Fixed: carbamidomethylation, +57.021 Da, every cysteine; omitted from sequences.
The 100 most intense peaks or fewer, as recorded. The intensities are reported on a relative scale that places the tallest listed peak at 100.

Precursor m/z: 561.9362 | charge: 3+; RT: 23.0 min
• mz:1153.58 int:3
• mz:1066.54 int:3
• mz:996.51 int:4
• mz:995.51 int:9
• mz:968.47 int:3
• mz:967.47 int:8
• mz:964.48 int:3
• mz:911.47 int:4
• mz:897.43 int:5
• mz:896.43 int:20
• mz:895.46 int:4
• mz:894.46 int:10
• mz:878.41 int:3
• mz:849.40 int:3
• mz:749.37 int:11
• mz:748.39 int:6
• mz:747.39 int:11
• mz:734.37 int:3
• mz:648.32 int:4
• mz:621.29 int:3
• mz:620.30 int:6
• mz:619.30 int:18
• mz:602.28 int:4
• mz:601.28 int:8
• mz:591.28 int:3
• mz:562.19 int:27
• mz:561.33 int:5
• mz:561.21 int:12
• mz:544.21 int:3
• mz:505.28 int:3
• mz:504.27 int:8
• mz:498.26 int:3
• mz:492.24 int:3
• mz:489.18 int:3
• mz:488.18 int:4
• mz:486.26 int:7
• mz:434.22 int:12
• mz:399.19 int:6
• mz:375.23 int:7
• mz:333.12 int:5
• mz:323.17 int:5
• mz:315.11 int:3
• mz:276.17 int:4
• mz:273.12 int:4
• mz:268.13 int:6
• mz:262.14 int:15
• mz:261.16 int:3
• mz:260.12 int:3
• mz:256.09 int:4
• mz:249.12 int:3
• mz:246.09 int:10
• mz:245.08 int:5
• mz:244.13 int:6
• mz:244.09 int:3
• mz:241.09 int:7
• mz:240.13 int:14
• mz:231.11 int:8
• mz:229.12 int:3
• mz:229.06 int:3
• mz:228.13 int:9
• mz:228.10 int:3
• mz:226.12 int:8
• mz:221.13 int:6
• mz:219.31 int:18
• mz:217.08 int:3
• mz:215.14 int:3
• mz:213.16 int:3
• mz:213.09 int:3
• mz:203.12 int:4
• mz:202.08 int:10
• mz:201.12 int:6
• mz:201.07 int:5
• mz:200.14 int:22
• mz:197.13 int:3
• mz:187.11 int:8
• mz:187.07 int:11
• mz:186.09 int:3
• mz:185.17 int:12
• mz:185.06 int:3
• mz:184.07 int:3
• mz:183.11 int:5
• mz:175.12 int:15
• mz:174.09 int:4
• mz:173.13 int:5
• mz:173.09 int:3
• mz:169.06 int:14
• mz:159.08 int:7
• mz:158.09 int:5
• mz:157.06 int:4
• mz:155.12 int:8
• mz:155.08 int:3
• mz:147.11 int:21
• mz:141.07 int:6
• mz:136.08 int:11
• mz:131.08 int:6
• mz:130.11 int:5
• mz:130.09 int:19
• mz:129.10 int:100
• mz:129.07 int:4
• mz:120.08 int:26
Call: EGVMNSATFKDELDK
ID confidence: 0.99
Modified residues: none
Precursor mass error: +2.7 ppm
Explained intensity: 46%
Bond coverage: 11 of 14
From protein: Glutamate synthase [NADH] (GLT1, Q12680)
Protein positions: 308-322
Species: Saccharomyces cerevisiae
Neutral mass: 1682.787 Da
Order not fixed by the main ion series: E1-G2, V3-N5
Peak labels: 129.10 [y1-H2O]; 120.08 [immonium F]; 147.11 [y1]; 130.09 [y1-NH3]; 619.30 [y5]; 262.14 [y2]; 169.06 [b2-H2O]; 747.39 [y6]; 187.07 [b2]; 749.37 [y13++]; 894.46 [y7]; 995.51 [y8]; 504.27 [y4]; 601.28 [y5-H2O]; 159.08 [a2]; 375.23 [y3]; 486.26 [y4-H2O]; 748.39 [y6 iso1]; 244.13 [y2-H2O]; 620.30 [y5 iso1]; 268.13 [b3-H2O]; 130.11 [y1-H2O iso1]; 895.46 [y7 iso1]; 602.28 [y5-H2O iso1]; 996.51 [y8 iso1]; 273.12 [internal-NSA]; 505.28 [y4 iso1]; 498.26 [y8++]; 492.24 [internal-TFKD]; 1153.58 [y10]; 1066.54 [y9]; 260.12 [internal-SAT]

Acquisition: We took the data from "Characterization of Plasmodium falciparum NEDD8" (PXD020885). The specimen is from Saccharomyces cerevisiae. Sample conditions: strain: BY4741; material: anti-HA immunoprecipitate of cell lysate; genotype: rub1 deletion expressing HA-tagged P. falciparum NEDD8; treatment: anti-HA immunoprecipitation; medium: YPD; extract: in-gel tryptic digest. The peptides result from digestion with trypsin. These are HCD spectra acquired on Q Exactive HF.